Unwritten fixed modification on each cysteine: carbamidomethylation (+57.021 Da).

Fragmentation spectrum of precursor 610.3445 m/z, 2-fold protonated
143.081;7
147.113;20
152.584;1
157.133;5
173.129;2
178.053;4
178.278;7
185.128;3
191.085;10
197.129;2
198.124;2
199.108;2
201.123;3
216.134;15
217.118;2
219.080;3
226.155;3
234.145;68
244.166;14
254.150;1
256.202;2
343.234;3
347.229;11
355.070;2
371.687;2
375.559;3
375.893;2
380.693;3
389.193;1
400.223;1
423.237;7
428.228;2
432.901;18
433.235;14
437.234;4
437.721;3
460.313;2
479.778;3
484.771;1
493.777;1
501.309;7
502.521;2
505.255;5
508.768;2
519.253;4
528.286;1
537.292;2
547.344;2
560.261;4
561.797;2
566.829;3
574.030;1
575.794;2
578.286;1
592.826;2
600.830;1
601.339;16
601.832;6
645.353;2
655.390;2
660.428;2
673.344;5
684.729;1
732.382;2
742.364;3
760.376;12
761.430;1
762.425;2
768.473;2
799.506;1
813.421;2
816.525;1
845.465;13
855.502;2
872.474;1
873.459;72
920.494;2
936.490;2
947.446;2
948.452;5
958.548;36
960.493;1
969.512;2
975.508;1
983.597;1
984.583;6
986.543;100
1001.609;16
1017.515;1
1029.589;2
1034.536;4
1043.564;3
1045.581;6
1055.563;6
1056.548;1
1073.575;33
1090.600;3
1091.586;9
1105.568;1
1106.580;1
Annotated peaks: 147.113: y1 +K; 234.145: y2 +S; 347.229: y3 +I; 460.313: y4 +L; 547.344: y5 +S; 660.428: y6 +L; 816.525: y7 +R; 1001.609: y9 +GQ; 501.309: y9++; 566.829: y10++ +M; 219.080: b2 +SM; 560.261: b5 +GQR; 673.344: b6 +L; 760.376: b7 +S; 380.693: b7++; 873.459: b8 +L; 437.234: b8++; 986.543: b9 +I; 493.777: b9++; 1073.575: b10 +S; 537.292: b10++; 216.134: y2-H2O; 217.118: y2-NH3; 799.506: y7-NH3; 983.597: y9-H2O; 984.583: y9-NH3; 742.364: b7-H2O; 371.687: b7-H2O++; 428.228: b8-H2O++; 969.512: b9-NH3; 484.771: b9-H2O++; 1055.563: b10-H2O; 1056.548: b10-NH3; 528.286: b10-H2O++; 191.085: a2; 645.353: a6; 732.382: a7; 845.465: a8; 958.548: a9; 1045.581: a10; 601.339: prec-H2O++; 601.832: prec-NH3++; 173.129: internal LS-CO; 201.123: internal LS
What it could be:
1. SMGQRLSLISK - very strong
Bonds covered: 9 of 10; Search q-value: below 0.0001; Source protein: Trifunctional enzyme subunit beta, mitochondrial (HADHB, P55084); Protein positions: 191-201; Organism: Homo sapiens; Precursor neutral mass: 1218.674 Da

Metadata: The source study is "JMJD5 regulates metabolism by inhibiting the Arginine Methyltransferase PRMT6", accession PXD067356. Species in the dataset: Homo sapiens and Mus musculus. Experimental condition: genotype: JMJD5 catalytically dead mutant. Protease: trypsin. Spectra from Orbitrap Fusion Lumos, fragmentation method HCD.